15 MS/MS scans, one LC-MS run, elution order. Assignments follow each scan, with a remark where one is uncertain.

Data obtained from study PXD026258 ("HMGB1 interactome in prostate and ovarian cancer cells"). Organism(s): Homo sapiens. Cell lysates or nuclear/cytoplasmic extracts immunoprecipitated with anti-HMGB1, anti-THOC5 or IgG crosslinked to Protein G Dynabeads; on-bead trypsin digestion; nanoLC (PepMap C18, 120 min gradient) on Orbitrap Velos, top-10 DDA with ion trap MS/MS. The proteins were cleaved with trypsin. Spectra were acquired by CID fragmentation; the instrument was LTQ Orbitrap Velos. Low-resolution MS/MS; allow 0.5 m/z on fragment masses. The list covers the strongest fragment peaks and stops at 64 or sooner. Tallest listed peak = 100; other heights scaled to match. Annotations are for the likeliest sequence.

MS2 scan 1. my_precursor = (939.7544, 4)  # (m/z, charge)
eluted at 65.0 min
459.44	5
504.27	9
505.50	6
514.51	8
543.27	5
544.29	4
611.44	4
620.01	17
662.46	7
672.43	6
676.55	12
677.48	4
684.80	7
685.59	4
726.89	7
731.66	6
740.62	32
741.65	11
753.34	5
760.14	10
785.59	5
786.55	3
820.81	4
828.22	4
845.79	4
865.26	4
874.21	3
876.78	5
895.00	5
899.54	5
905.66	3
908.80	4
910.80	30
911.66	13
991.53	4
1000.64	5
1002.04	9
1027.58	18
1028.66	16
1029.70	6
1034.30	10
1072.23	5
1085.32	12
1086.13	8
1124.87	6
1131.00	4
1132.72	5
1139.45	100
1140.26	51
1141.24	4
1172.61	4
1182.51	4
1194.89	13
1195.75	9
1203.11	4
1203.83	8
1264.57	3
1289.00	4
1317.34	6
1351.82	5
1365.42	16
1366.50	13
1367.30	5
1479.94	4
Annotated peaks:
mz,ion
504.27,b4
514.51,b9^2
543.27,y5
620.01,b12^2
672.43,b6
676.55,b13^2
740.62,b14^2
753.34,y7
760.14,y20^3
785.59,b7
899.54,b8
910.80,y25^3
1002.04,b27^3
1027.58,b9
1034.30,y18^2 or b28^3
1085.32,y30^3
1139.45,y20^2
1203.11,y21^2
1351.82,b13
1365.42,y25^2
1479.94,b14
Matches:
- RPLHPALNQPGGLQPLSFQNPVYHLNNPIPAMPK (confident)
Modified residues: none; Chemical formula: C172H267N49O44S; Intensity explained: 51%; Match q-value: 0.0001

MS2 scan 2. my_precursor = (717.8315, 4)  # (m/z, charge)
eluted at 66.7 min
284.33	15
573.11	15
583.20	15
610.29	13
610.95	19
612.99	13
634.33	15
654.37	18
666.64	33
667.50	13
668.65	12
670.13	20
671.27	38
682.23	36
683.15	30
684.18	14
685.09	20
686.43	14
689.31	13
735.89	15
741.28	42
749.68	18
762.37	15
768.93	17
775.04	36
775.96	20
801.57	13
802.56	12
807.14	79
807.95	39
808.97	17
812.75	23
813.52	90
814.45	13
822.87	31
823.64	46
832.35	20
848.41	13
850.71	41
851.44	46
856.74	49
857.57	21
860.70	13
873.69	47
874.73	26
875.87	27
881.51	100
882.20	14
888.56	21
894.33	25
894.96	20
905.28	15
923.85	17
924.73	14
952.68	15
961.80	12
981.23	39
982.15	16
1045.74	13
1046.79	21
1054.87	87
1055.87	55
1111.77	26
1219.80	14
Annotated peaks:
mz,ion
634.33,y11^2
685.09,y12^2
686.43,b12^2
741.28,y19^3
749.68,y13^2
775.04,y20^3
801.57,b14^2
822.87,y14^2
851.44,y7
856.74,y22^3 or b15-18^2
873.69,y15^2
894.33,y23^3
923.85,y16^2
981.23,y17^2
1054.87,y18^2
Matches:
- STLMNTLFNTTFETEEASHHEACVR (fairly confident)

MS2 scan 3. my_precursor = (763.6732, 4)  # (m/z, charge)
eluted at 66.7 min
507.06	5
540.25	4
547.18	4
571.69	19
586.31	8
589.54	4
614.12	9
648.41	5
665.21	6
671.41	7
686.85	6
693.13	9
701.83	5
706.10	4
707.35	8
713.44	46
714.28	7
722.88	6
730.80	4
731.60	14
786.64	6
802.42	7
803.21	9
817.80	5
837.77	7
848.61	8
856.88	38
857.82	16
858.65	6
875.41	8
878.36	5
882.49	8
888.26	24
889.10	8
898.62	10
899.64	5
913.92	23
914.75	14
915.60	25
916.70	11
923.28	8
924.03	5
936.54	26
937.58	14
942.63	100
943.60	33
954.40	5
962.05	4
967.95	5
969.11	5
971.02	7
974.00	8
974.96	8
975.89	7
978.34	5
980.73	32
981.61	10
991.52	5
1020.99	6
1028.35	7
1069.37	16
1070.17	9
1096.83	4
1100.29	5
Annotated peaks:
mz,ion
571.69,y14^3
614.12,b11^2
648.41,b5
713.44,y18^3
802.42,b7
856.88,y14^2
913.92,y15^2
915.60,b8
916.70,b8 M+1
942.63,y24^3
1069.37,y18^2
Matches:
- LNYTRPGLPTLNPQLLEAWKNEVKEK (leaning)

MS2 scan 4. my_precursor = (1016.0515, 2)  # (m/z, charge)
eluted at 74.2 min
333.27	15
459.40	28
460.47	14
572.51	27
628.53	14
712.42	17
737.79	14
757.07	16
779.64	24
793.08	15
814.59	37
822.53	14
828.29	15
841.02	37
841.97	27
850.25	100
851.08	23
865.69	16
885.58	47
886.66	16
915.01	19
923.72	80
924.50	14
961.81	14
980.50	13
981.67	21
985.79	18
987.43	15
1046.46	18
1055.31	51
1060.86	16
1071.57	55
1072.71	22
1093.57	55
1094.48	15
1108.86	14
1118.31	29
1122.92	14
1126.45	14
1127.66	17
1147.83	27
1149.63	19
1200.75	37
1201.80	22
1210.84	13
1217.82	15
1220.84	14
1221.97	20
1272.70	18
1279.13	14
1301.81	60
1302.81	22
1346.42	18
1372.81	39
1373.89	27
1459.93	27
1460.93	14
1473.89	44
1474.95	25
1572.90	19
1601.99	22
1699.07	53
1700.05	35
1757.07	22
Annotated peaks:
mz,ion
333.27,b3
459.40,y4
572.51,y5
712.42,b7-18
814.59,y7
822.53,b15^2
841.02,y15-18^2
850.25,y15^2
885.58,y8
886.66,y8 M+1
923.72,y16^2
1071.57,y9
1072.71,y9 M+1
1200.75,y10
1201.80,y10 M+1
1217.82,b11
1301.81,y11
1302.81,y11 M+1
1372.81,y12
1373.89,y12 M+1
1459.93,b13
1460.93,b13 M+1
1473.89,y13
1474.95,y13 M+1
1572.90,b14
1601.99,y14
1699.07,y15
1700.05,y15 M+1
1757.07,b16
Matches:
- GKFPQTATEWAEILALQK (confident)
Modified residues: none; Chemical formula: C94H147N23O27; Intensity explained: 59%; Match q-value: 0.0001

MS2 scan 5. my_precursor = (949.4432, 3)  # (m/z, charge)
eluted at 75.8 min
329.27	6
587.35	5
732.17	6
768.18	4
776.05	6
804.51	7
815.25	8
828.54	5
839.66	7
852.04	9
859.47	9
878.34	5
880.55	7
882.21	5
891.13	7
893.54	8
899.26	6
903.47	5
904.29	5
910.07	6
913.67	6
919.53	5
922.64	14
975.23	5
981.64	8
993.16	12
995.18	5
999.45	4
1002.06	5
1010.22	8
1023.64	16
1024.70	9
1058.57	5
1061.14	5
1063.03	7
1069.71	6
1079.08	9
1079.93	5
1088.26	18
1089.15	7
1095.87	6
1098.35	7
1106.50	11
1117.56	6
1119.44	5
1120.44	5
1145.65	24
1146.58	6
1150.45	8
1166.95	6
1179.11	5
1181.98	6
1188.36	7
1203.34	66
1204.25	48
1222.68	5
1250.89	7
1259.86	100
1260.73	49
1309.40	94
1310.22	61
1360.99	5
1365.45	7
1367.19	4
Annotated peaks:
mz,ion
329.27,b3
922.64,y15^2
1023.64,y17^2
1079.08,y18-18^2
1088.26,y18^2
1145.65,y19^2
1203.34,y20^2
1259.86,y21^2
1309.40,y22^2
Matches:
- TQVIDDESDYFASDSNQWLSKLER (fairly confident)
Modified residues: none; Chemical formula: C123H184N32O46; Intensity explained: 42%; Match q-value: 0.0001

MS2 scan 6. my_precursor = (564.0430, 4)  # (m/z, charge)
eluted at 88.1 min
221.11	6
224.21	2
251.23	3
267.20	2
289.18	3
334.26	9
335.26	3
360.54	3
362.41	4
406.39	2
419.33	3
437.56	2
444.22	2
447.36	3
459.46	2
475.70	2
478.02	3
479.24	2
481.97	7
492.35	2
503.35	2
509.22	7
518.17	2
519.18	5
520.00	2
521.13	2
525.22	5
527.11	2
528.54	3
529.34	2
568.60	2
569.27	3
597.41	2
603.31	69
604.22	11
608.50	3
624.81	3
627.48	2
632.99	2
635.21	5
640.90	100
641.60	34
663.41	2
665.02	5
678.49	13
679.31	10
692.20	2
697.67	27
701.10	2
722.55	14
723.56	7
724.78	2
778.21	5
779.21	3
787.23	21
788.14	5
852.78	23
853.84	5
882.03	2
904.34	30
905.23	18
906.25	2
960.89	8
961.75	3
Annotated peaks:
mz,ion
221.11,b2
334.26,b3
447.36,b4
459.46,y4
603.31,y15^3
608.50,y10^2
640.90,y16^3
665.02,y11^2
678.49,y17^3
697.67,y18^3
722.55,y12^2
787.23,y13^2
852.78,y14^2
904.34,y15^2
Matches:
- YGIICMEDLIHEIYTVGKR (fairly confident)

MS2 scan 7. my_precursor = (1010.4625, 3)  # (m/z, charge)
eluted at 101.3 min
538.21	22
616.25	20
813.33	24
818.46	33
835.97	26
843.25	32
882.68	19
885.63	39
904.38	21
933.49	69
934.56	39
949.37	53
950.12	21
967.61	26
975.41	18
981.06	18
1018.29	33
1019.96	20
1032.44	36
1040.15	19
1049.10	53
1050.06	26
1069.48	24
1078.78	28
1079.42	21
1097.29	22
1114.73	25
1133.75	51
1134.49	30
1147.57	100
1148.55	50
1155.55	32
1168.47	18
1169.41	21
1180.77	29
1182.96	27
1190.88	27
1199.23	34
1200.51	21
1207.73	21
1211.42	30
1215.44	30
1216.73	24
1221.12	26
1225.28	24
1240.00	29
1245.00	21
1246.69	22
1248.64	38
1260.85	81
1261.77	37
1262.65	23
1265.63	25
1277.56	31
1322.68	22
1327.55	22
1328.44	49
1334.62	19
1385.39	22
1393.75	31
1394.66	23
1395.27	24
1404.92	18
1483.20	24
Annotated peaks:
mz,ion
616.25,b5
818.46,y7
835.97,b14^2
843.25,y15^2
885.63,b15^2
933.49,y8
934.56,y8 M+1
949.37,y17^2
967.61,y25^3
1032.44,y9
1040.15,b18-18^2
1049.10,b18^2
1078.78,y19^2
1147.57,y10
1148.55,y10 M+1
1207.73,y21^2
1260.85,y11
1261.77,y11 M+1
1327.55,b11-18
1328.44,b23^2
Matches:
- EDQQDEEKMPDPLDVIDVDWSGLMPK (confident)
Modified residues: none; Chemical formula: C130H201N31O48S2; Intensity explained: 43%; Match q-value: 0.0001

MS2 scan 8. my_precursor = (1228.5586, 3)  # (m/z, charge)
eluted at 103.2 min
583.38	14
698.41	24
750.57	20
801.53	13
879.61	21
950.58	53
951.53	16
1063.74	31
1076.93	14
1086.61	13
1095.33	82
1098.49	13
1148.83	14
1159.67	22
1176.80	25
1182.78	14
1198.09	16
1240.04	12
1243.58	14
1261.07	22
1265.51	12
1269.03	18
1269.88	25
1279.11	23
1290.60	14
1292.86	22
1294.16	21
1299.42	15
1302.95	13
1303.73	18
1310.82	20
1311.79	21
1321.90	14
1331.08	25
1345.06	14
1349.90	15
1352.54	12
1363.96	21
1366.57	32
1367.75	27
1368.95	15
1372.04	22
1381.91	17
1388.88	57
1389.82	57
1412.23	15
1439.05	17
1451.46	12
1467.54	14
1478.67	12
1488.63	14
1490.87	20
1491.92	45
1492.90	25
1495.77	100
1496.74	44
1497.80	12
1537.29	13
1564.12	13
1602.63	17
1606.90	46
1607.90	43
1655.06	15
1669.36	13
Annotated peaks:
mz,ion
750.57,y6
879.61,y7
950.58,y8
951.53,y8 M+1
1063.74,y9
1095.33,y19^2
1148.83,b19^2
1159.67,y20^2 or y10-17
1176.80,y10
1366.57,b11
1388.88,y12
1389.82,y12 M+1
1478.67,b12-17
1491.92,y13
1492.90,y13 M+1
1495.77,b12
1496.74,b12 M+1
1606.90,y14
1607.90,y14 M+1
Matches:
- WKGFSDEDNTWEPEENLDCPDLIAEFLQSQK (fairly confident)

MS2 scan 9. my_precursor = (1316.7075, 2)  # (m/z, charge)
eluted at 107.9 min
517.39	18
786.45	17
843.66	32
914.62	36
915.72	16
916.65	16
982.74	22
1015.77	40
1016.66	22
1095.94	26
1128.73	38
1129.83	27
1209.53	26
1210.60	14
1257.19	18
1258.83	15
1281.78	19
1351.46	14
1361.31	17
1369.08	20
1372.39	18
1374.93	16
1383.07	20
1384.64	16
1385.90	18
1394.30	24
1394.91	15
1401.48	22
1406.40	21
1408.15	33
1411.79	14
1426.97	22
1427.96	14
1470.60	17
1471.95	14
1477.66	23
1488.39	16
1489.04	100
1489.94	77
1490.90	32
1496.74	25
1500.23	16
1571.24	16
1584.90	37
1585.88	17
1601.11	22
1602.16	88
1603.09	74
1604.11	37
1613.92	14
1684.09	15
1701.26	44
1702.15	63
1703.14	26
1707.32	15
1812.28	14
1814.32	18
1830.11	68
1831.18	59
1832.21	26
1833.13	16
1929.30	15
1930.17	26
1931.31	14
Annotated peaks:
mz,ion
517.39,y4
786.45,b7-17
843.66,y7
914.62,y8
915.72,y8 M+1
1015.77,y9
1016.66,y9 M+1
1095.94,y19^2
1128.73,y10
1129.83,y10 M+1
1209.53,y21^2
1385.90,y12
1471.95,y13-17
1489.04,y13
1489.94,y13 M+1
1602.16,y14
1603.09,y14 M+1
1684.09,y15-17
1701.26,y15
1830.11,y16
1831.18,y16 M+1
1929.30,y17
Matches:
- SQVQFNVEVLCQELTANIVKLEK (fairly confident)

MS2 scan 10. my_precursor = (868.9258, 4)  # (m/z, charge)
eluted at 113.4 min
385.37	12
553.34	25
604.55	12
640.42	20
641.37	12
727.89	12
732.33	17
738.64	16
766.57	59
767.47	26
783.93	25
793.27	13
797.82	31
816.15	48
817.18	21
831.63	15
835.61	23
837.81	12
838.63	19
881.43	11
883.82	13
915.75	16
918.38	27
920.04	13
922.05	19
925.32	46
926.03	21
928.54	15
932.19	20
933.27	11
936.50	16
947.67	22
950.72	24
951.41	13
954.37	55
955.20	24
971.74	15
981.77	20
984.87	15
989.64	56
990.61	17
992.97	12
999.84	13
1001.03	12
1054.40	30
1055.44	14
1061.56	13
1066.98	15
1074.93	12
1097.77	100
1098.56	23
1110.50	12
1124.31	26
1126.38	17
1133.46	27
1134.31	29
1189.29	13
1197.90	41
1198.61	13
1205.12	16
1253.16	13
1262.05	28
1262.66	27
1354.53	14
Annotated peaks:
mz,ion
732.33,y20^3
766.57,y14^2
816.15,y15^2
922.05,b17^2
951.41,b9
954.37,y17^2
971.74,b18^2
989.64,y18^2
1054.40,y19^2
1061.56,b10-18
1097.77,y20^2
1133.46,y21^2
1197.90,y22^2
1262.05,y23^2
1262.66,b12-17
Matches:
- FQSSAVM[+15.9949]ALQEASEAYLVGLFEDTNLCAIHAK (fairly confident)

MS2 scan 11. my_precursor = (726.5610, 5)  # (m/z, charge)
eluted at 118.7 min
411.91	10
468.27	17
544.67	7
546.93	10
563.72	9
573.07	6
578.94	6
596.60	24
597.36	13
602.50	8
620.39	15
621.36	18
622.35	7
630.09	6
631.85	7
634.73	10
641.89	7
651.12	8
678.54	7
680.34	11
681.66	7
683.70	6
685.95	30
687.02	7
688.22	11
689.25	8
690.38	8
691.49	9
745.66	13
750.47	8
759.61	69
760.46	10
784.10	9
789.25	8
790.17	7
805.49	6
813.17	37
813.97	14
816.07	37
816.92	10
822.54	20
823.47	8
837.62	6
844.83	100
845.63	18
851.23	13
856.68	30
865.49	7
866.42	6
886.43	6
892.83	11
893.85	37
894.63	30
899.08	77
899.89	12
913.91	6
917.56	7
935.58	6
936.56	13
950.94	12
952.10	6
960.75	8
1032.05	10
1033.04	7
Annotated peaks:
mz,ion
620.39,b6
621.36,y11^2
685.95,y12^2
759.61,y13^2
813.17,y22^3
816.07,y14^2
822.54,b8
823.47,b8 M+1
844.83,y15^2
865.49,b16^2
893.85,y16^2
899.08,y24^3
935.58,b9
950.94,y17^2
1032.05,y18^2
Matches:
- FQSSAVMALQEACEAYLVGLFEDTNLCAIHAKR (fairly confident)

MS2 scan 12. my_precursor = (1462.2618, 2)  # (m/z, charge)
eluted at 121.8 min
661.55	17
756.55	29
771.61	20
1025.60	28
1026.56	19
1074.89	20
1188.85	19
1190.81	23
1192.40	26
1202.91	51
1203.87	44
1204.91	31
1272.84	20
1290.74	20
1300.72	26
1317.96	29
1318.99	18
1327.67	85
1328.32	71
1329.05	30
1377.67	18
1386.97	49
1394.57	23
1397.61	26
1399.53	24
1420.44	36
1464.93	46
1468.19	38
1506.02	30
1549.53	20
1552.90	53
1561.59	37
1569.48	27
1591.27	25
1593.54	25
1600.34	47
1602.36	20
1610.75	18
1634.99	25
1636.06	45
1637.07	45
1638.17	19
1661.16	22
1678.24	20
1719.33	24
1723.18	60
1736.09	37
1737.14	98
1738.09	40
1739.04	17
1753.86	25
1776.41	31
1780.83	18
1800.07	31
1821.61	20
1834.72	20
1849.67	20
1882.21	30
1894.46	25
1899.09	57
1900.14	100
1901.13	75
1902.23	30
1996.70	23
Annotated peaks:
mz,ion
756.55,a8
771.61,y7-18
1025.60,b10
1026.56,b10 M+1
1188.85,b11
1202.91,y11
1203.87,y11 M+1
1272.84,b12-17
1300.72,y12-17
1317.96,y12
1318.99,y12 M+1
1327.67,y23^2
1634.99,y14
1736.09,y15
1899.09,y16
Matches:
- GNVPSSELQIYTWMDATLKELTSLVK (tentative)

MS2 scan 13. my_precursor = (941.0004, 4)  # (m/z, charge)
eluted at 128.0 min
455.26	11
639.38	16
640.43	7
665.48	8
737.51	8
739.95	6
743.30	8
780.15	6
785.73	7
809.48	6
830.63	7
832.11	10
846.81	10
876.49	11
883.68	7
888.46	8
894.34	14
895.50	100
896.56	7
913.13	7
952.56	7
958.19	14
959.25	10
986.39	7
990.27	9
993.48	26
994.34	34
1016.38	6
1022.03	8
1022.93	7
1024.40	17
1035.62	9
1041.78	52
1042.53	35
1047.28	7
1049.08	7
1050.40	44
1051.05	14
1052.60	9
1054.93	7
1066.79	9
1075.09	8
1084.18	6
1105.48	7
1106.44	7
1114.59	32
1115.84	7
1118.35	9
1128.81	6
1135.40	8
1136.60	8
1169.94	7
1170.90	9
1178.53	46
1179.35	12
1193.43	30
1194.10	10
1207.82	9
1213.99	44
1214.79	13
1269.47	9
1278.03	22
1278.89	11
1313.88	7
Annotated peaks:
mz,ion
455.26,y4-18
639.38,b6
640.43,b6 M+1
743.30,y19^3
832.11,b16^2
888.46,b17^2
958.19,y16^2
993.48,y17^2
1041.78,y28^3
1050.40,y18^2
1052.60,b20^2
1114.59,y19^2
1178.53,y20^2
1207.82,b12
1213.99,y21^2
1278.03,y22^2
Matches:
- LAPEEVPLSAEAQAQQLAQELAWCVEQLELGLKR (fairly confident)

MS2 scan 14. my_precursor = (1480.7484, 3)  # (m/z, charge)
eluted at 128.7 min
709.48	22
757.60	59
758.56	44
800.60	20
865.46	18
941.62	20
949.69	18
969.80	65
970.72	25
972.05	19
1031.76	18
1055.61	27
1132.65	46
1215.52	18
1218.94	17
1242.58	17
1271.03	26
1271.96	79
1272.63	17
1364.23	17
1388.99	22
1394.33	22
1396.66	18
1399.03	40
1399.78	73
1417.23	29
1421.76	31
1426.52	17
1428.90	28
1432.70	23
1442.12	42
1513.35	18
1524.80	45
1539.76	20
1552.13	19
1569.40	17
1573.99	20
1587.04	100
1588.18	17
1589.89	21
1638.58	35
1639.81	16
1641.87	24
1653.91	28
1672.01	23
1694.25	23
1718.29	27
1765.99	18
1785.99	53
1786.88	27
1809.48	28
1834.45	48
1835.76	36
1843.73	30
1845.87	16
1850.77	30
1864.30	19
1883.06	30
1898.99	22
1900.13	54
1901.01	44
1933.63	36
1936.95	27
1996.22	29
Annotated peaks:
mz,ion
757.60,y6
969.80,y8
970.72,y8 M+1
1215.52,y21^2
1271.03,y11
1271.96,y22^2
1399.03,y12
1587.04,y14
1588.18,y14 M+1
1785.99,b15
1786.88,b15 M+1
1898.99,b16
Matches:
- YSEELKSSQDELNDFIIQLDEEVEGMQSTILVLQQQLK (fairly confident)
Modified residues: none; Chemical formula: C193H311N47O70S; Intensity explained: 27%; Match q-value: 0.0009

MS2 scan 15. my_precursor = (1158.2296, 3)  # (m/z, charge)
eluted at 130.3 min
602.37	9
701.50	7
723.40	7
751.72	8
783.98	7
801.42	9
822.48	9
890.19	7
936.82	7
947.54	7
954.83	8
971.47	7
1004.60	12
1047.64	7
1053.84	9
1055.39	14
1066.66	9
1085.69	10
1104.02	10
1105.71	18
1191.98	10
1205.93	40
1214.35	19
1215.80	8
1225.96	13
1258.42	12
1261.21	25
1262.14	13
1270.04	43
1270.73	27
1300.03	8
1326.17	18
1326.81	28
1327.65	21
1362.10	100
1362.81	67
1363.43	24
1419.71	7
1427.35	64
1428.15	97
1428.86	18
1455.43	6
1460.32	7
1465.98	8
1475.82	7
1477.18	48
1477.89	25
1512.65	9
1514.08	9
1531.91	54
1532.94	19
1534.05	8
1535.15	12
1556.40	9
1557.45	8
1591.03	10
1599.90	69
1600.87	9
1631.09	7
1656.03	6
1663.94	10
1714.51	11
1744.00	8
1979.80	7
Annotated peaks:
mz,ion
602.37,b6-18
723.40,a7
783.98,b15^2
822.48,b8
971.47,b18^2
1047.64,b20-18^2
1066.66,y30^3
1085.69,y10
1105.71,y20^2
1205.93,y22^2
1270.04,y23^2
1326.17,y24^2
1362.10,y25^2
1427.35,y26^2
1477.18,y27^2
1477.89,b14-18
1512.65,y28^2
1531.91,y14
1532.94,y14 M+1
1631.09,y15
1744.00,y16
Matches:
- FQSSAVMALQEACEAYLVGLFEDTNLCAIHAK (fairly confident)